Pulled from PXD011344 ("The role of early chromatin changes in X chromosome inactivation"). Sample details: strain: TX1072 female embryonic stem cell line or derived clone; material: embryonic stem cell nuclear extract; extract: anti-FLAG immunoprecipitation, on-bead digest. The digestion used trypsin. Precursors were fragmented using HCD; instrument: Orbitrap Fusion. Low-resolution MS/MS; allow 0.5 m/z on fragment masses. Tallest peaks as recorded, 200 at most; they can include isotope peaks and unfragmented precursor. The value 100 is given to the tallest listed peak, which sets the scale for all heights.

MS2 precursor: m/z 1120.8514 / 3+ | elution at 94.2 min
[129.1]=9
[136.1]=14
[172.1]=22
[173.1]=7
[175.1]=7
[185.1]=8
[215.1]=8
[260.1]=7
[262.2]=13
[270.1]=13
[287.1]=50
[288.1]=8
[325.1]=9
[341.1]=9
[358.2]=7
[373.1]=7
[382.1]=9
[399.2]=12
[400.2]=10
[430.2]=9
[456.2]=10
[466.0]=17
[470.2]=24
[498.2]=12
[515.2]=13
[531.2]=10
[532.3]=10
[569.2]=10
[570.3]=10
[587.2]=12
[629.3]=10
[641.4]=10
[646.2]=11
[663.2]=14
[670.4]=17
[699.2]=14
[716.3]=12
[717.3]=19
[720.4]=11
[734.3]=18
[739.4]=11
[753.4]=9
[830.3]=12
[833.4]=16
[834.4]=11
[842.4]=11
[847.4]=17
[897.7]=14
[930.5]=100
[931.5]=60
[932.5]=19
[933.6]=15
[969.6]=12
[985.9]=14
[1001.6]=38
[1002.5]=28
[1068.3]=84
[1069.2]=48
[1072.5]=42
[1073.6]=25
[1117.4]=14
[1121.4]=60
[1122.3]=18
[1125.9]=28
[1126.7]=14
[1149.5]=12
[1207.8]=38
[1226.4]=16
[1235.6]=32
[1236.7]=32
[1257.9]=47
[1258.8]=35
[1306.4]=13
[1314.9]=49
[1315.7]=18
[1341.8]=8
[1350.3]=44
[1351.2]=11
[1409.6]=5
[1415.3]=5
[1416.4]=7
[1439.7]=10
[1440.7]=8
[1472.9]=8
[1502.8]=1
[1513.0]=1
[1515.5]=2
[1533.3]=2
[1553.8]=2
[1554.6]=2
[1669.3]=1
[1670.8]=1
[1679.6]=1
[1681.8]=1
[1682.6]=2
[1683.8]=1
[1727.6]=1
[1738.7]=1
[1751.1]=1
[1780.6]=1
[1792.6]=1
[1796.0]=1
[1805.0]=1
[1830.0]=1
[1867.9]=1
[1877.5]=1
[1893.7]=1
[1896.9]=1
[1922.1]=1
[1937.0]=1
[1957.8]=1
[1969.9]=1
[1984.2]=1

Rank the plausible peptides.
NGDMGGMALTYDPTAALQNGFYAAPYSIAHSR
Estimated probability: 99%

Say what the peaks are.
y1	175.1
y2	262.2
y3	399.2
y4	470.2
y6	670.4
y7	833.4
y8	930.5
y8²⁺	466.0
y9	1001.6
y10	1072.5
y11	1235.6
y13	1439.7
y13²⁺	720.4
y14	1553.8
y15	1681.8
y18	1937.0
y20²⁺	1068.3
y21²⁺	1125.9
y23²⁺	1257.9
y26²⁺	1415.3
b2	172.1
b3	287.1
b6	532.3
b7	663.2
b8	734.3
b9	847.4
b12	1226.4
y3-NH3	382.1
b3-NH3	270.1
b6-NH3	515.2
b7-NH3	646.2
b8-H2O	716.3
b8-NH3	717.3
b9-NH3	830.3
b13-NH3	1306.4
imm Y	136.1
y7 13C	834.4
y8 13C	931.5
y9 13C	1002.5
y10 13C	1073.6
y13 13C	1440.7
y14 13C	1554.6